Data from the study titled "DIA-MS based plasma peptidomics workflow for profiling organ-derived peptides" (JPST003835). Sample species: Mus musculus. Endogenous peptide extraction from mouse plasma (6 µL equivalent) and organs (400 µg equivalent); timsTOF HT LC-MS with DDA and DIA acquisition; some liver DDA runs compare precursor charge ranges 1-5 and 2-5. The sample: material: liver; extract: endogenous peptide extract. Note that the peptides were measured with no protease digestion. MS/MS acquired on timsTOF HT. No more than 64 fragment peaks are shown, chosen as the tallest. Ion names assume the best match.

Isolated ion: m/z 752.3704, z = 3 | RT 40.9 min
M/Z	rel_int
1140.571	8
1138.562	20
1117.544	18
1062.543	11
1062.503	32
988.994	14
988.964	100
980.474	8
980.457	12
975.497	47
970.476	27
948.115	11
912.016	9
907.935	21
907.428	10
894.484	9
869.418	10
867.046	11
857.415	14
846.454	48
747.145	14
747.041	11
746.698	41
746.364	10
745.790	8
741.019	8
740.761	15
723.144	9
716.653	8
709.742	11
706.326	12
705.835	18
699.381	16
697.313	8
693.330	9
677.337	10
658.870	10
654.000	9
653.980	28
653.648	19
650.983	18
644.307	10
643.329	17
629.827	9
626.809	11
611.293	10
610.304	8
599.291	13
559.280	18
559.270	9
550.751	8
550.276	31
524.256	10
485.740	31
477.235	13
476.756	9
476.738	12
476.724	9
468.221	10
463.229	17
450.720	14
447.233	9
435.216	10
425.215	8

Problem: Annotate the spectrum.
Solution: 988.96 (b17^2+), 846.45 (y6), 975.50 (y7), 746.70 (precursor-17^3+), 1062.50 (b18^2+), 485.74 (b10^2+), 550.28 (b11-18^2+), 970.48 (b10), 907.94 (b16^2+ isotope), 1138.56 (y8), 1117.54 (b11), 643.33 (y9^2+), 699.38 (y5), 477.24 (b10-18^2+ isotope), 980.46 (b17-17^2+), 476.74 (b10-18^2+), 869.42 (b9), 746.36 (precursor-18^3+), 907.43 (b16^2+), 435.22 (b9^2+), 559.27 (b11^2+)

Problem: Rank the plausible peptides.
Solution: ATGPRQSNGTFYEFRTYFL (confidence 0.99)

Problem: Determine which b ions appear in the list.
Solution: b9, b10, b11, b16, b17 and b18.

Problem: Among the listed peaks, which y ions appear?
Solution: y5, y6, y7, y8 and y9.

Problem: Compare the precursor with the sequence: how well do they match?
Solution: The calculated m/z is 752.3675, so the error is +3.8 ppm.

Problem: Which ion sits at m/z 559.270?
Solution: That peak, m/z 559.270, is b11^2+: the first 11 residues (ATGPRQSNGTF), charge 2+.